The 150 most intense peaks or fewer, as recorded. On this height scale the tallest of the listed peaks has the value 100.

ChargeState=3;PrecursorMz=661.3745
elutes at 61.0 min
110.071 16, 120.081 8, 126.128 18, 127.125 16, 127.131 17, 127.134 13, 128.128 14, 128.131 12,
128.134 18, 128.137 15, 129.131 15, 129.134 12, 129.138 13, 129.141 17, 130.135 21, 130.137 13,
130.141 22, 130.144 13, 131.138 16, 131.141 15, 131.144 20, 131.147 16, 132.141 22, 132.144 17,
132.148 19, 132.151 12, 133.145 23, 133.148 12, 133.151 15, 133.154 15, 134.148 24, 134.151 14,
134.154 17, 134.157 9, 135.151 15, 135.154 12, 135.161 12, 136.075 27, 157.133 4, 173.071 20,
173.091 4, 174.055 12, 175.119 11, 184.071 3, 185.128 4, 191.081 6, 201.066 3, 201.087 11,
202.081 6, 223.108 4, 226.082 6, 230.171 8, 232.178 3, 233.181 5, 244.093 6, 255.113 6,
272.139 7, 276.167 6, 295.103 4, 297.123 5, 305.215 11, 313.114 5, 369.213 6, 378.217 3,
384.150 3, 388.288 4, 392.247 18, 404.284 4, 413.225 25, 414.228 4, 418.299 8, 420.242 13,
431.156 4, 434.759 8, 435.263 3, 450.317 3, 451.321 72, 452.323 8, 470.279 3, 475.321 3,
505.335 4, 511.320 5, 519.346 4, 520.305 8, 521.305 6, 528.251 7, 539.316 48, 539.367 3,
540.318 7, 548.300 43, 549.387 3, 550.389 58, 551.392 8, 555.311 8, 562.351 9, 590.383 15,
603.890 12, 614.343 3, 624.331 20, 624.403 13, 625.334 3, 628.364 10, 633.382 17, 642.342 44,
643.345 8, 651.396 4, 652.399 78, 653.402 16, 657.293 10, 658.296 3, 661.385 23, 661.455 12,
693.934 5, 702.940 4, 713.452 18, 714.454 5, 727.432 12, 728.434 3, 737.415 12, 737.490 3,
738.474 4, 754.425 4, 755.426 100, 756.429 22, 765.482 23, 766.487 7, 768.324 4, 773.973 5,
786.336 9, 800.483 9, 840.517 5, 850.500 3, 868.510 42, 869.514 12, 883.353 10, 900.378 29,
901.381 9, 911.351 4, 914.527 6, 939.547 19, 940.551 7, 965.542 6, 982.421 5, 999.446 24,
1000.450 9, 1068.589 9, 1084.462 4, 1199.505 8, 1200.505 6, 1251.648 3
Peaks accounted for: 451.321 y1; 550.389 y2; 713.452 y3; 800.483 y4; 914.527 y5; 614.343 y8^2; 392.247 b1; 555.311 b2; 642.342 b3; 755.426 b4; 868.510 b5; 939.547 b6; 1068.589 b7; 624.331 b3-18; 737.415 b4-18; 850.500 b5-18; 1251.648 b9-18; 727.432 a4; 840.517 a5; 136.075 immonium Y; 305.215 intact tag; 126.128 reporter ion; 127.125 reporter ion; 127.131 reporter ion; 127.134 reporter ion; 128.128 reporter ion; 128.131 reporter ion; 128.134 reporter ion; 128.137 reporter ion; 129.131 reporter ion; 129.134 reporter ion; 129.138 reporter ion; 129.141 reporter ion; 130.135 reporter ion; 130.137 reporter ion; 130.141 reporter ion; 130.144 reporter ion; 131.138 reporter ion; 131.141 reporter ion; 131.144 reporter ion; 131.147 reporter ion; 132.141 reporter ion; 132.144 reporter ion; 132.148 reporter ion; 132.151 reporter ion; 133.145 reporter ion; 133.148 reporter ion; 133.151 reporter ion; 133.154 reporter ion; 134.148 reporter ion; 134.151 reporter ion; 134.154 reporter ion; 134.157 reporter ion; 135.151 reporter ion; 135.154 reporter ion; 135.161 reporter ion; 452.323 y1 13C; 551.392 y2 13C; 625.334 b3-18 13C; 643.345 b3 13C; 714.454 y3 13C; 728.434 a4 13C; 756.429 b4 13C; 869.514 b5 13C; 940.551 b6 13C
Putative IDs: {"[+304.2071]-SYSLLAENSYVK[+304.2071]": "very strong, 99%"}
Elemental formula: C78[13C]14H146N16[15N]4O27
Monoisotopic mass: 1981.1017 Da
Mass error: -0.0 ppm
Matched intensity: 58%
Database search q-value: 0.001
Source protein: AP-3 complex subunit delta-1 (AP3D1, O14617)
Organism: Homo sapiens
Measured neutral mass: 1981.102 Da

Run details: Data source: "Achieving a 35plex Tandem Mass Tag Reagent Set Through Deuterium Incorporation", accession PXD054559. Sample source (organism): Homo sapiens. The sample: material: cells. Enzymatic digestion was performed using trypsin. Fragmentation technique: HCD.